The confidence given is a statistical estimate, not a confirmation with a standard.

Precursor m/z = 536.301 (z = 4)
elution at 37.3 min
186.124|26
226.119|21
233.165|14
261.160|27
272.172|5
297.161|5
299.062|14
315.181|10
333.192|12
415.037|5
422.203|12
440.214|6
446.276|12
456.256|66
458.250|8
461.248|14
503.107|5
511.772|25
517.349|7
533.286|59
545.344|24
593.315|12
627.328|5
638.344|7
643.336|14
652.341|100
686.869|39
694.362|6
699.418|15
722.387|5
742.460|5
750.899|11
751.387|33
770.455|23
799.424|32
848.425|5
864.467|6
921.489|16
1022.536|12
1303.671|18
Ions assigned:
| m/z | ion |
|---|---|
| 272.172 | y2 +PR |
| 456.256 | y4 +PS |
| 593.315 | y5 +H |
| 297.161 | y5 2+ |
| 694.362 | y6 +T |
| 751.387 | y7 +G |
| 864.467 | y8 +L |
| 921.489 | y9 +G |
| 461.248 | y9 2+ |
| 1022.536 | y10 +T |
| 511.772 | y10 2+ |
| 638.344 | y13 2+ +T[Dehydrated]GL |
| 686.869 | y14 2+ +P |
| 458.250 | y14 3+ |
| 722.387 | y15 2+ +A |
| 750.899 | y16 2+ +G |
| 799.424 | y17 2+ +P |
| 533.286 | y17 3+ |
| 186.124 | b2 +GK |
| 333.192 | b3 +F |
| 446.276 | b4 +L |
| 545.344 | b5 +V |
| 699.418 | b7 +PG |
| 770.455 | b8 +A |
| 315.181 | b3-H2O |
| 517.349 | a5 |
| 742.460 | a8 |
| 226.119 | internal PGA |
| 233.165 | internal FL-CO |
| 261.160 | internal FL |
Top hit: GKFLVPGAPT[Dehydrated]GLTGLGTHPSPR (fairly high, 85%)
PTMs: dehydration on T10; Molecular formula: C98H156N28O26; Calculated mass: 2141.1746 Da; Intensity explained: 75%; Bonds covered: 16 of 21; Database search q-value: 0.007; Neutral mass: 2141.175 Da; Order taken from the database: G1-K2, T10-L12, P19-S20, P21-R22

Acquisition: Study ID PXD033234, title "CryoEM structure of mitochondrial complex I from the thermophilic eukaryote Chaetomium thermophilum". The specimen is from Thermochaetoides thermophila. Sample conditions: material: purified mitochondrial complex I. The sample was digested using trypsin. MS/MS on Orbitrap Fusion Lumos, fragmentation by HCD.